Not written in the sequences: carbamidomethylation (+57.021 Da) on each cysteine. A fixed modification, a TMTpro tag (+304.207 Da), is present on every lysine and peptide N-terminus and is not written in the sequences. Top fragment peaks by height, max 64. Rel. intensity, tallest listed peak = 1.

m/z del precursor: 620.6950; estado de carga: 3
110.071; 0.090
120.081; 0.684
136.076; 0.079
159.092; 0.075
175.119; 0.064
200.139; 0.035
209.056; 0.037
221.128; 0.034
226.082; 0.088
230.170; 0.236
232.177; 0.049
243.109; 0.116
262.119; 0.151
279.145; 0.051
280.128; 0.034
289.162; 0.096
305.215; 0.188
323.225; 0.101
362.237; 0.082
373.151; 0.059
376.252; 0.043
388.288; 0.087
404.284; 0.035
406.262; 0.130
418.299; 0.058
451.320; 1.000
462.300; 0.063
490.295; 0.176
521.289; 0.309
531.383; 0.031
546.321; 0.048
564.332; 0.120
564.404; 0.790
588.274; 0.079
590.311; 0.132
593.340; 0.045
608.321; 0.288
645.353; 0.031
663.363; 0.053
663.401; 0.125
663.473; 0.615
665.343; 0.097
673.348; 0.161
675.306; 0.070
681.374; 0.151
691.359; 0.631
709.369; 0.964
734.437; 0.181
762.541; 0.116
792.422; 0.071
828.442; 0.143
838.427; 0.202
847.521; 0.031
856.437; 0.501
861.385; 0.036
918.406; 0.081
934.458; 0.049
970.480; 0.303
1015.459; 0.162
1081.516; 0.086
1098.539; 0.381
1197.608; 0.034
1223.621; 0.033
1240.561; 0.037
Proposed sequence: TN[+0.9840]STFNQVVLK (prob. 99%)
PTMs: deamidation on N2; Elemental formula: C71[13C]14H140N16[15N]4O25; Theoretical neutral mass: 1859.0650 Da; Mass error: -1.0 ppm; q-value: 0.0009; Protein: Large ribosomal subunit protein eL18 (Rpl18, P35980); Protein positions: 39-49; Species: Mus musculus; Precursor neutral mass: 1859.063 Da
Fragment matches:
451.32 → y1
564.40 → y2
663.47 → y3
762.54 → y4
406.26 → b1
521.29 → b2
608.32 → b3
709.37 → b4
856.44 → b5
970.48 → b6
1098.54 → b7
1197.61 → b8
590.31 → b3-18
691.36 → b4-18
838.43 → b5-18
1081.52 → b7-17
681.37 → a4
828.44 → a5
243.11 → int. NQ
262.12 → int. FN
120.08 → imm. F
305.22 → cleaved tag

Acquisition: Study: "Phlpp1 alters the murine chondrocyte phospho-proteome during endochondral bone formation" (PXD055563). The analysed material came from Mus musculus. Recorded for this sample: material: chondrocytes; extract: total protein (unenriched); fraction: 08. Digestion of the proteins employed trypsin. Instrument: Orbitrap Fusion Lumos.